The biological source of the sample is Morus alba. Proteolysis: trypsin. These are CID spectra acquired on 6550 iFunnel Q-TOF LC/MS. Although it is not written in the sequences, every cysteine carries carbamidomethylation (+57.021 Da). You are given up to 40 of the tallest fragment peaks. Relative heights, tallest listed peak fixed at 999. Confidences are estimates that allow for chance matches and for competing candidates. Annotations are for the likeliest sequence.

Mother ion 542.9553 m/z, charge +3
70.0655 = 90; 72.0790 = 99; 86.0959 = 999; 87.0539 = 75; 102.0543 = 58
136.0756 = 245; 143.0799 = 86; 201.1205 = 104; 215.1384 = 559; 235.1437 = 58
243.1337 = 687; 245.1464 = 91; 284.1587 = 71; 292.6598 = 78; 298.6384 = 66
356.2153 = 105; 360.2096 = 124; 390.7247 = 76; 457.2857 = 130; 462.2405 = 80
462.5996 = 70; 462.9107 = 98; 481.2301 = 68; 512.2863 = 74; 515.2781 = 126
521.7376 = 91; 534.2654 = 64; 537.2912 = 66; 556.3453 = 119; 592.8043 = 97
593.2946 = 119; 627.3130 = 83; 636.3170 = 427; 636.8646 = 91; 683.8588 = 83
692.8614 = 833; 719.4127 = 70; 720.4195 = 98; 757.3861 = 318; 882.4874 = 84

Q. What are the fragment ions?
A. [(70.0655, "P immonium"), (72.0790, "V immonium"), (86.0959, "L/I immonium"), (102.0543, "E immonium"), (136.0756, "Y immonium"), (201.1205, "LS internal"), (215.1384, "a2"), (243.1337, "b2"), (356.2153, "b3"), (360.2096, "y6^2+"), (457.2857, "y4"), (462.2405, "y13^3+"), (592.8043, "y11^2+"), (627.3130, "y12-H2O^2+"), (636.3170, "y12^2+"), (683.8588, "y13-H2O^2+"), (692.8614, "y13^2+"), (719.4127, "y6"), (757.3861, "y14^2+"), (882.4874, "y7")]

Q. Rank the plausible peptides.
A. LELSTGGSYYVGRPK
Conf.: firm
Alternatives: n/a